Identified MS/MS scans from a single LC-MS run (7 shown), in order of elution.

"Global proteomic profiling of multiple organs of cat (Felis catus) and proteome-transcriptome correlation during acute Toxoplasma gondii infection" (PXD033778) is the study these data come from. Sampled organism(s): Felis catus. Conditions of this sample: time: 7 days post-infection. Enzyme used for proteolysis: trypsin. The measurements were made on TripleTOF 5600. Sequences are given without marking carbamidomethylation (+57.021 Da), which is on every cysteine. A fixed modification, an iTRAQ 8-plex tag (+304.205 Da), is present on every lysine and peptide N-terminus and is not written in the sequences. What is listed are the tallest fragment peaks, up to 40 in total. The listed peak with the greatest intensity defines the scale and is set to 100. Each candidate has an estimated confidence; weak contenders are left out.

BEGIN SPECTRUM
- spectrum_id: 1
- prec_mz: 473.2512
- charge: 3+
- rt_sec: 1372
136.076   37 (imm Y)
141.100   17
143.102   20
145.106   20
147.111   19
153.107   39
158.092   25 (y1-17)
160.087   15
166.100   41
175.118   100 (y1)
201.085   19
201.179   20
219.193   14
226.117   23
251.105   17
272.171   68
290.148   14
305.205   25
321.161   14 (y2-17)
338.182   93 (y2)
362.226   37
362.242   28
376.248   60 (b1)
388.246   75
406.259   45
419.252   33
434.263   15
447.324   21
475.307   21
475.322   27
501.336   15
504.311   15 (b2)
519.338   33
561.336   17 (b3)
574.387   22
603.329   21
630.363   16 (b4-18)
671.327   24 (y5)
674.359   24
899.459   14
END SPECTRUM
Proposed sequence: AQGSVAFDYR
Assignment confidence: secure
Calculated mass: 1416.7304 Da
Precursor mass error: +0.9 ppm
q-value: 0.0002
Protein match: Spectrin beta chain (SPTBN2, A0ABI8ASC8)

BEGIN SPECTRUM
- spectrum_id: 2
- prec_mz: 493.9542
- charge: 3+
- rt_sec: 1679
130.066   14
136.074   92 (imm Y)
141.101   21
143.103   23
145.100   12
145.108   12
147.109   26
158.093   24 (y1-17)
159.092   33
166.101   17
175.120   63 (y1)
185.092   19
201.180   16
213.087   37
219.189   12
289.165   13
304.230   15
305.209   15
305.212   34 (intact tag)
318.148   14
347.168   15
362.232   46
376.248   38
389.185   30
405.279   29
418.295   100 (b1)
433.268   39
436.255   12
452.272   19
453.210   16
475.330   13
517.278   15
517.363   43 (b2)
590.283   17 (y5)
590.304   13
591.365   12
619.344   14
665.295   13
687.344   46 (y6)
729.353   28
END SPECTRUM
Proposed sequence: LVLYPSAQER
Assignment confidence: secure
Calculated mass: 1478.8400 Da
Precursor mass error: +0.5 ppm
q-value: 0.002
Protein match: Phosphodiesterase 12 (PDE12, A0ABI7ZSS5)

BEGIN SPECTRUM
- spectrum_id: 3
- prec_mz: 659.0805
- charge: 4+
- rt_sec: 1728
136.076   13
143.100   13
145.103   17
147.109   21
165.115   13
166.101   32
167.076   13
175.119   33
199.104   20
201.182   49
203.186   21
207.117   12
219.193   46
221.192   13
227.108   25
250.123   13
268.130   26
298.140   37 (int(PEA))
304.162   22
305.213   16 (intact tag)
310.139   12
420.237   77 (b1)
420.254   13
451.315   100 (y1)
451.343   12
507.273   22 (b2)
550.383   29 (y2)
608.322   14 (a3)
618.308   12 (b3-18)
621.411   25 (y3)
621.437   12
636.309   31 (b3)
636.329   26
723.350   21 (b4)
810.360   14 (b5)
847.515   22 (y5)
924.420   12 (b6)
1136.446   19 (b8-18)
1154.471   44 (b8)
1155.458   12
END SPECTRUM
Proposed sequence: DSESSNDDISFPSTPEAVK
Assignment confidence: secure
Calculated mass: 2632.2965 Da
Precursor mass error: -1.4 ppm
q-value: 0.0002
Protein match: Reticulon (RTN4, A0ABI7VS56)

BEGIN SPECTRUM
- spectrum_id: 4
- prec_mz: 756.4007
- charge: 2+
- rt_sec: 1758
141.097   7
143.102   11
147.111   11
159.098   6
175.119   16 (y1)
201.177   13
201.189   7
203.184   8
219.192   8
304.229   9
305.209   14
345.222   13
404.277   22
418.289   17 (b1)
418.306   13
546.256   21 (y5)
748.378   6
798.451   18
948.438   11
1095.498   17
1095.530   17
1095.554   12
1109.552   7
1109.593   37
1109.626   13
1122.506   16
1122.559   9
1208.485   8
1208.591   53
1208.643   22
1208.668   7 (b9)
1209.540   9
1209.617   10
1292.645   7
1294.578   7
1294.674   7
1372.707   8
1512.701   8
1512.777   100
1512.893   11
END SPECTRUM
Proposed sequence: IFSVTNGGQER
Assignment confidence: probable
Calculated mass: 1510.8047 Da
Precursor mass error: -11.8 ppm
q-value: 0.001
Protein match: Amine oxidase (MAOA, A0ABI7VU70)

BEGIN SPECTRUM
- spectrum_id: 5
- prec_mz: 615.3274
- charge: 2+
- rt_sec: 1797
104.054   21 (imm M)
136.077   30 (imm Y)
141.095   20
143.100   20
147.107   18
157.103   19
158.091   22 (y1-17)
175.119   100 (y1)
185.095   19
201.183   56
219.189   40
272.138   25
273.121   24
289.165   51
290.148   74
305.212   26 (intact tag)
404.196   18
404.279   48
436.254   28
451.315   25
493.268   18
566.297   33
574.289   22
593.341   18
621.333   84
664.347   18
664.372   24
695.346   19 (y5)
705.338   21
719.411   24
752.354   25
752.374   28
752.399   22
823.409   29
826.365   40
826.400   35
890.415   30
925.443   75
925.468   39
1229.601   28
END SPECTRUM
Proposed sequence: ETLM[+15.9949]YPR
Assignment confidence: probable
Calculated mass: 1228.6429 Da
Precursor mass error: -2.1 ppm
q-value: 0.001
Protein match: DUF4683 domain-containing protein (NEXMIF, A0ABI7VRY8)

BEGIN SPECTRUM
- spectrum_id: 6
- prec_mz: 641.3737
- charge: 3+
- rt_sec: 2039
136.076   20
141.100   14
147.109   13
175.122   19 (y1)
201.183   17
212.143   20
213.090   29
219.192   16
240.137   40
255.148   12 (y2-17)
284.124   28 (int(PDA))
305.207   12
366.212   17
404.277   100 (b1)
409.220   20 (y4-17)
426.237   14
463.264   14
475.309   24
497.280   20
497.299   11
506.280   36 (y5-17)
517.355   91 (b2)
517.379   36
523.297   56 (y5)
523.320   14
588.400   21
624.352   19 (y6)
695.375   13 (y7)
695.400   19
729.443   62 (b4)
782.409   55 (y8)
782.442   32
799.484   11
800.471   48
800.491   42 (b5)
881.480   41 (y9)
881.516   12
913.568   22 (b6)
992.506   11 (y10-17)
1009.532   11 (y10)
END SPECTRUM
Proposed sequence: VLPDALQVSATPPGPR
Assignment confidence: secure
Calculated mass: 1921.0940 Da
Precursor mass error: +2.8 ppm
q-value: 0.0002
Protein match: Ig-like domain-containing protein (IGSF8, A0ABI7WWK5)

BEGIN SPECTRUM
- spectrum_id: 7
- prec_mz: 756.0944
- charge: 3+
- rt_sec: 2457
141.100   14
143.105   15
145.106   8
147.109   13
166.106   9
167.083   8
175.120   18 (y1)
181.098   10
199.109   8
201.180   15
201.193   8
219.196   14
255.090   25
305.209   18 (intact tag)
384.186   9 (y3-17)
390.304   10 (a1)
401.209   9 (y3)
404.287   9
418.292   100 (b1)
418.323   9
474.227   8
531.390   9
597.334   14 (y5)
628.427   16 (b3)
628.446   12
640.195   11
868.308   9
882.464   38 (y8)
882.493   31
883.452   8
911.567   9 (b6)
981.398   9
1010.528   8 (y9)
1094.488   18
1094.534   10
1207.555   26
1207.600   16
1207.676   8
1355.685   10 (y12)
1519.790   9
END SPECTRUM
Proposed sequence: IPIPSVPTFQPSTPVPER
Assignment confidence: probable
Calculated mass: 2265.2676 Da
Precursor mass error: -2.7 ppm
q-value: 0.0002
Protein match: Vasohibin 1 (VASH1, A0ABI7XUD2)